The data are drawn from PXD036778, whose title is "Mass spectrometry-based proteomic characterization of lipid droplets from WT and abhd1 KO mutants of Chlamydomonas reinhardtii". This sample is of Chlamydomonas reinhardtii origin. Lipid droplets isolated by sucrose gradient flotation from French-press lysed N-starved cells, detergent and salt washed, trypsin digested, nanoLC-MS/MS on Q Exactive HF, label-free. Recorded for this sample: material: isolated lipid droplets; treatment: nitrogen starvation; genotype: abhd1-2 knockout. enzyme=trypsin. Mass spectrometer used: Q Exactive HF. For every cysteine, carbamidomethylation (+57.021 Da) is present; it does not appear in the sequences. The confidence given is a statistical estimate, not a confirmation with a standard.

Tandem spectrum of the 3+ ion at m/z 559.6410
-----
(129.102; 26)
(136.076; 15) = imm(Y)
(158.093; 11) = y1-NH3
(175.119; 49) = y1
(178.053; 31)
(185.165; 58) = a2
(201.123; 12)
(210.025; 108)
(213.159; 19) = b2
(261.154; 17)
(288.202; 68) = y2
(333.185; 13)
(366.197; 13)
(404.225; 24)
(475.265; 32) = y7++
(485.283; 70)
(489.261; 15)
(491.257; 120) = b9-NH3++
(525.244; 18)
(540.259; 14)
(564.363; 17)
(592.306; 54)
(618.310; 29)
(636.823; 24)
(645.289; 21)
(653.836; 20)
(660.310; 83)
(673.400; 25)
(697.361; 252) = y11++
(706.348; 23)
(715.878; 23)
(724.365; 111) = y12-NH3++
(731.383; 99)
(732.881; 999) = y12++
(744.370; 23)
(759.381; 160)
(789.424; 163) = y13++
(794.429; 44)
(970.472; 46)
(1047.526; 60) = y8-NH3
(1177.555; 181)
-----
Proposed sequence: VIASNKDRNVYELR
Estimated confidence: 99%
Precursor error: +0.4 ppm | Share of listed intensity explained: 61% | Bonds covered: 6 of 13 | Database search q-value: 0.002 | Precursor neutral mass: 1675.901 Da